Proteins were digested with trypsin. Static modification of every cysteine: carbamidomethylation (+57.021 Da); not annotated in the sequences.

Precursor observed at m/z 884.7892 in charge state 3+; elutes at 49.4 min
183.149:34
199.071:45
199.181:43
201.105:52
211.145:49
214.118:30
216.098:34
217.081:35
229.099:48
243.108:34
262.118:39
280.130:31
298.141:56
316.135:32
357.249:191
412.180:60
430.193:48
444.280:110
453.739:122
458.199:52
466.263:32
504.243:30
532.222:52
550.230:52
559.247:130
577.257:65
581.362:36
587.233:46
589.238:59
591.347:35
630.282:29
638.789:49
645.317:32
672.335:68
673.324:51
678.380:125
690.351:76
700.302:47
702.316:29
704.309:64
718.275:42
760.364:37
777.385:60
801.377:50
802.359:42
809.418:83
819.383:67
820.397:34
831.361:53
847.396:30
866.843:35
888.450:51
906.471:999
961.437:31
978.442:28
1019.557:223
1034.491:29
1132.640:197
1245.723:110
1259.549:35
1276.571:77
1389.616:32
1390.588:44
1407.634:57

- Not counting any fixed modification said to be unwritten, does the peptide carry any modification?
  No, none.

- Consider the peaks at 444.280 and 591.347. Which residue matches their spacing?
  The residue mass of phenylalanine (F) is 147.068, which matches the gap of 147.067.

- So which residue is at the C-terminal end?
  Lysine, K.

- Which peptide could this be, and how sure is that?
  ESVNFLESQQNMLLIPMSFSPLK
Posterior probability: 99%

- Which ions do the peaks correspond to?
  357.249	y3
444.280	y4
591.347	y5
678.380	y6
809.418	y7
906.471	y8
453.739	y8^2
1019.557	y9
1132.640	y10
1245.723	y11
217.081	b2
430.193	b4
577.257	b5
690.351	b6
819.383	b7
1276.571	b11
199.071	b2-H2O
298.141	b3-H2O
412.180	b4-H2O
559.247	b5-H2O
672.335	b6-H2O
673.324	b6-NH3
801.377	b7-H2O
802.359	b7-NH3
1259.549	b11-NH3
1389.616	b12-H2O
1390.588	b12-NH3
183.149	internal IP-CO
201.105	internal PM-CO
211.145	internal IP
214.118	internal VN
216.098	internal SQ
229.099	internal PM
243.108	internal QN
262.118	internal NF
458.199	internal SQQN
504.243	internal NFLE
550.230	internal PMSFS

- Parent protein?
  Nipsnap homolog 3A (NIPSNAP3A, M3Y6N1, Mustela putorius), residues 225 to 247.